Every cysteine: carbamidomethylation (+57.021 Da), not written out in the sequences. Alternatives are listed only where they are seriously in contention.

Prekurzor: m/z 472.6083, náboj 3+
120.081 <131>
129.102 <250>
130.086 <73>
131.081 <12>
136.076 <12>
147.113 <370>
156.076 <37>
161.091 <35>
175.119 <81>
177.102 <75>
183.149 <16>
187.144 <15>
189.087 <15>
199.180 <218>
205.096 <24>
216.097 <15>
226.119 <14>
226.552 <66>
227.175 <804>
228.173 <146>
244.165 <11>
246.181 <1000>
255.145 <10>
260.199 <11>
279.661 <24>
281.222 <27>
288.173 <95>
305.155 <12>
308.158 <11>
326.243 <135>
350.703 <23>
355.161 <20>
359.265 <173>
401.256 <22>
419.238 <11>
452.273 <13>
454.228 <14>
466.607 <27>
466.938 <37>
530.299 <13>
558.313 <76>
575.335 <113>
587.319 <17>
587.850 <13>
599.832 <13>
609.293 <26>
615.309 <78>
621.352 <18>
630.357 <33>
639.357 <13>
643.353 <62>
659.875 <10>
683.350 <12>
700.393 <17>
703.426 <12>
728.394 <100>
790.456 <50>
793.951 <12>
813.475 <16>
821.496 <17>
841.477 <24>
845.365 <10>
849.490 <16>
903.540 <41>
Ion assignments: immonium F at 120.081; y1 at 175.119; y4-NH3++ at 279.661; y4++ at 288.173; b5++ at 308.158; y6++ at 401.256; parent-H2O+++ at 466.607; parent-H2O+++ iso1 at 466.938; y8++ at 530.299; y4-NH3 at 558.313; y4 at 575.335; y9-NH3++ at 599.832; b5 at 615.309; b10++ at 621.352; y10-NH3++ at 643.353; a6 at 700.393; b6 at 728.394; a7 at 813.475; b7 at 841.477
First choice: LSREELLPFRR - 99%
PTMs: none | Molecular formula: C63H106N20O17 | Error: -1.0 ppm | Source protein: Oligopeptide/dipeptide ABC transporter, ATP-binding protein (Ferpe_1836, H9UEE4) | Position in protein: 86-96 | Organism: Fervidobacterium pennivorans | Neutral mass: 1414.803 Da | Order not fixed by the main ion series: L1-R3, P8-R10

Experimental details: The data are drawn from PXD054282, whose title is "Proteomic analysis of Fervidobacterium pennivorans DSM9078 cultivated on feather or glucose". The sample comes from Fervidobacterium pennivorans DSM 9078. Experimental condition: strain: DSM 9078; genome: CP003260. The protease here was trypsin. Instrument: Orbitrap Exploris 480.